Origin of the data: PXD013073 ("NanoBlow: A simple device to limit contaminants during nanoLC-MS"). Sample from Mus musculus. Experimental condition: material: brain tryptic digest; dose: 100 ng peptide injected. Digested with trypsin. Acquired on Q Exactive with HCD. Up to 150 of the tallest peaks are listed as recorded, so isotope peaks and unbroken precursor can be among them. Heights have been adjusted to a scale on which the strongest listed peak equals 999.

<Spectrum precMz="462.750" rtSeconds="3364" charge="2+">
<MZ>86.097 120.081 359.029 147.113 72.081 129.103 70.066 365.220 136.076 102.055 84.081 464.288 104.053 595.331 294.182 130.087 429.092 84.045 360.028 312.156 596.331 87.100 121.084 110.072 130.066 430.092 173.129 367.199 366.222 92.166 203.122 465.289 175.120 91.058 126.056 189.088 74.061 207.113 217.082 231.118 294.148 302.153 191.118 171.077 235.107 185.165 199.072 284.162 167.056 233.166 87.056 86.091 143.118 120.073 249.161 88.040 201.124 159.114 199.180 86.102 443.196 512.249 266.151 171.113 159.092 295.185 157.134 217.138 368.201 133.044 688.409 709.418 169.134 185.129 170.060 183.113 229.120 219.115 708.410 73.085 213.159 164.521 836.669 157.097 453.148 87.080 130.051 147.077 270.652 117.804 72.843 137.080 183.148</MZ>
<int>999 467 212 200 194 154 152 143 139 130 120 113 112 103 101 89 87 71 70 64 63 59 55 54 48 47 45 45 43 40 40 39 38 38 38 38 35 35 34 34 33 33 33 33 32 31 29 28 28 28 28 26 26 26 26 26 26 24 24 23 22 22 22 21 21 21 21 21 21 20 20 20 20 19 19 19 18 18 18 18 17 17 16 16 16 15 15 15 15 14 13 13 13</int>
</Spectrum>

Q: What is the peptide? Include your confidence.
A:
1) ESIMVAFK, 99%

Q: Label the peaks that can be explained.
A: y1 +K at 147.113 | y2 +F at 294.182 | y3 +A at 365.220 | y5 +MV at 595.331 | y6 +I at 708.410 | b2 +ES at 217.082 | y1-H2O at 129.103 | y1-NH3 at 130.087 | b2-H2O at 199.072 | b3-H2O at 312.156 | b4-H2O at 443.196 | a1 at 102.055 | a2 at 189.088 | int(VA-CO) at 143.118 | int(VA) at 171.113 | int(SI-CO) at 173.129 | int(SI-H2O) at 183.113 | int(AF-CO) at 191.118 | int(SI) at 201.124 | int(MV-CO) at 203.122 | int(AF) at 219.115 | int(MV) at 231.118 | int(MVA) at 302.153 | immonium V at 72.081 | immonium E-H2O at 84.045 | immonium K-NH3 at 84.081 | immonium L/I at 86.097 | immonium M at 104.053 | immonium F at 120.081 | immonium V 13C at 73.085 | immonium F 13C at 121.084 | y2 13C at 295.185 | y3 13C at 366.222 | y5 13C at 596.331

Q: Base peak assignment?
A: The peak at m/z 86.097 is the ion immonium L/I, which here means the immonium ion of leucine or isoleucine.

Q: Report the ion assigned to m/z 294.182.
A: The ion y2 accounts for m/z 294.182: the last 2 residues (FK), charge 1+.

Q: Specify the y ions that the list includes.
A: y1, y2, y3, y5 and y6.

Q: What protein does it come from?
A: Aquaporin-4 (Aqp4, P55088), residues 20 to 27; the same sequence is also encoded elsewhere (other genes: 2).